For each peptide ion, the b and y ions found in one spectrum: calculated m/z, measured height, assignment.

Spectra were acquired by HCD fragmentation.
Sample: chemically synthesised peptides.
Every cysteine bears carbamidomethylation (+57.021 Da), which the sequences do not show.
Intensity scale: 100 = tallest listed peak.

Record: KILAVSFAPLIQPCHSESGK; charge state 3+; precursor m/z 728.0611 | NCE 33
-----
147.113 : 6 [y1+]
204.134 : 5 [y2+]
242.186 : 6 [b2+]
291.166 : 9 [y3+]
355.270 : 4 [b3+]
415.760 : 7 [b8++]
420.209 : 2 [y4+]
426.307 : 7 [b4+]
451.195 : 17 [y8++]
464.287 : 7 [b9++]
507.241 : 12 [y5+]
525.376 : 10 [b5+]
571.767 : 3 [y10++]
612.408 : 5 [b6+]
644.300 : 16 [y6+]
676.835 : 23 [y12++]
712.354 : 5 [y13++]
759.476 : 9 [b7+]
804.331 : 8 [y7+]
829.404 : 4 [y15++]
830.513 : 43 [b8+]
901.383 : 100 [y8+]
914.457 : 1 [y17++]
927.566 : 1 [b9+]
970.999 : 1 [y18++]
1029.442 : 9 [y9+]
1040.650 : 25 [b10+]
1142.526 : 11 [y10+]
1153.734 : 7 [b11+]
1255.610 : 4 [y11+]
1352.663 : 21 [y12+]
1423.700 : 2 [y13+]
-----

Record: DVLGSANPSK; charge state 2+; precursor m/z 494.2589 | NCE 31
-----
147.113 : 4 [y1+]
215.103 : 51 [b2+]
234.145 : 3 [y2+]
328.187 : 4 [b3+]
331.198 : 40 [y3+]
387.211 : 5 [y8++]
445.241 : 8 [y4+]
516.278 : 7 [y5+]
603.310 : 21 [y6+]
660.331 : 100 [y7+]
773.415 : 75 [y8+]
-----

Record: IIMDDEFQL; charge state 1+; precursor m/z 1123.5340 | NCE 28
-----
227.175 : 82 [b2+]
260.160 : 31 [y2+]
358.216 : 14 [b3+]
407.229 : 23 [y3+]
588.270 : 52 [b5+]
717.312 : 100 [b6+]
864.381 : 56 [b7+]
897.366 : 16 [y7+]
992.439 : 36 [b8+]
-----

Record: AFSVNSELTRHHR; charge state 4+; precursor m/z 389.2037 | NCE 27
-----
175.119 : 14 [y1+]
219.113 : 11 [b2+]
273.828 : 1 [y6+++]
306.145 : 2 [b3+]
312.178 : 2 [y2+]
353.696 : 9 [y5++]
410.238 : 27 [y6++]
449.237 : 4 [y3+]
474.760 : 13 [y7++]
518.276 : 32 [y8++]
575.297 : 100 [y9++]
624.831 : 15 [y10++]
668.347 : 15 [y11++]
-----

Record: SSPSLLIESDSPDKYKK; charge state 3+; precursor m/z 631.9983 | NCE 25
-----
147.113 : 5 [y1+]
175.071 : 24 [b2+]
433.243 : 5 [y7++]
534.272 : 2 [y9++]
598.793 : 5 [y10++]
655.335 : 10 [y11++]
711.877 : 14 [y12++]
768.419 : 10 [y13++]
811.935 : 17 [y14++]
860.462 : 100 [y15++]
-----

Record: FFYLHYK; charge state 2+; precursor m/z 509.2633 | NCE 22
-----
147.113 : 9 [y1+]
295.144 : 28 [b2+]
310.176 : 8 [y2+]
362.195 : 3 [y5++]
435.729 : 8 [y6++]
447.235 : 5 [y3+]
458.207 : 5 [b3+]
560.319 : 13 [y4+]
708.350 : 4 [b5+]
723.382 : 100 [y5+]
870.451 : 27 [y6+]
871.414 : 8 [b6+]
-----

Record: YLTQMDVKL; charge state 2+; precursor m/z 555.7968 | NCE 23
-----
132.102 : 6 [y1+]
260.197 : 17 [y2+]
277.155 : 35 [b2+]
359.265 : 14 [y3+]
378.202 : 9 [b3+]
417.723 : 12 [y7++]
474.292 : 4 [y4+]
605.333 : 13 [y5+]
733.391 : 13 [y6+]
752.328 : 4 [b6+]
834.439 : 100 [y7+]
851.397 : 11 [b7+]
947.523 : 10 [y8+]
-----

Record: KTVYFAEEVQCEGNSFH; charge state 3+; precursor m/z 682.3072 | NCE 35
-----
156.077 : 100 [y1+]
230.150 : 3 [b2+]
303.145 : 23 [y2+]
329.218 : 6 [b3+]
390.177 : 18 [y3+]
420.219 : 3 [b7++]
425.661 : 4 [y7++]
492.282 : 10 [b4+]
504.220 : 8 [y4+]
561.242 : 39 [y5+]
639.350 : 17 [b5+]
690.284 : 19 [y6+]
710.387 : 20 [b6+]
839.430 : 28 [b7+]
850.315 : 36 [y7+]
968.472 : 49 [b8+]
978.373 : 6 [y8+]
1067.541 : 10 [b9+]
1077.442 : 4 [y9+]
1195.599 : 4 [b10+]
-----

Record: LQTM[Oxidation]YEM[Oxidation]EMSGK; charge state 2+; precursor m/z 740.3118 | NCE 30
-----
147.113 : 8 [y1+]
204.134 : 14 [y2+]
242.150 : 93 [b2+]
291.166 : 54 [y3+]
343.198 : 11 [b3+]
422.207 : 32 [y4+]
551.249 : 9 [y5+]
569.217 : 10 [y9++]
619.741 : 25 [y10++]
698.285 : 31 [y6+]
827.327 : 30 [y7+]
990.391 : 100 [y8+]
1137.426 : 29 [y9+]
1238.474 : 92 [y10+]
-----

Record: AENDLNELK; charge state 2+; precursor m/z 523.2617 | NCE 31
-----
147.113 : 30 [y1+]
201.087 : 63 [b2+]
260.197 : 24 [y2+]
315.130 : 7 [b3+]
389.239 : 9 [y3+]
423.222 : 3 [y7++]
430.157 : 5 [b4+]
503.282 : 31 [y4+]
616.366 : 31 [y5+]
731.393 : 30 [y6+]
845.436 : 100 [y7+]
974.479 : 5 [y8+]
-----

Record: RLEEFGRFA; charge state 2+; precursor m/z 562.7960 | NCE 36
-----
237.123 : 47 [y2+]
270.192 : 9 [b2+]
393.224 : 5 [y3+]
399.235 : 28 [b3+]
444.738 : 100 [b7++]
450.246 : 9 [y4+]
518.272 : 10 [b8++]
528.278 : 77 [b4+]
597.314 : 55 [y5+]
675.346 : 37 [b5+]
726.357 : 42 [y6+]
732.367 : 61 [b6+]
855.400 : 71 [y7+]
968.484 : 63 [y8+]
-----

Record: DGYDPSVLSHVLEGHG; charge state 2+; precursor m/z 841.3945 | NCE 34
-----
173.056 : 9 [b2+]
213.098 : 31 [y2+]
270.120 : 26 [y3+]
336.119 : 30 [b3+]
399.162 : 21 [y4+]
451.146 : 38 [b4+]
512.246 : 45 [y5+]
524.283 : 13 [y10++]
611.315 : 30 [y6+]
616.325 : 100 [y12++]
673.839 : 16 [y13++]
748.374 : 33 [y7+]
835.406 : 65 [y8+]
948.490 : 48 [y9+]
1047.558 : 18 [y10+]
1134.590 : 22 [y11+]
1231.643 : 45 [y12+]
1346.670 : 9 [y13+]
-----

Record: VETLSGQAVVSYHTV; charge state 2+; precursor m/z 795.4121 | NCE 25
-----
110.071 : 4 [imm. H]
219.134 : 6 [y2+]
229.118 : 69 [b2+]
330.166 : 88 [b3+]
356.193 : 33 [y3+]
443.250 : 16 [b4+]
519.256 : 14 [y4+]
530.282 : 16 [b5+]
574.291 : 3 [y11++]
587.304 : 5 [b6+]
606.288 : 94 [y5+]
630.833 : 4 [y12++]
681.357 : 18 [y13++]
705.357 : 72 [y6+]
715.362 : 14 [b7+]
786.399 : 50 [b8+]
804.425 : 34 [y7+]
875.462 : 47 [y8+]
885.468 : 17 [b9+]
984.536 : 11 [b10+]
1003.521 : 13 [y9+]
1060.542 : 67 [y10+]
1147.574 : 100 [y11+]
1260.658 : 17 [y12+]
1361.706 : 20 [y13+]
-----

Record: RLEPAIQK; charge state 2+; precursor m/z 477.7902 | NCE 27
-----
147.113 : 33 [y1+]
248.648 : 1 [b4++]
270.192 : 2 [b2+]
275.171 : 21 [y2+]
284.166 : 4 [b5++]
340.708 : 6 [b6++]
388.255 : 4 [y3+]
399.235 : 20 [b3+]
404.737 : 2 [b7++]
496.288 : 2 [b4+]
556.345 : 15 [y5+]
567.325 : 61 [b5+]
680.409 : 100 [b6+]
685.388 : 1 [y6+]
798.472 : 2 [y7+]
808.468 : 57 [b7+]
-----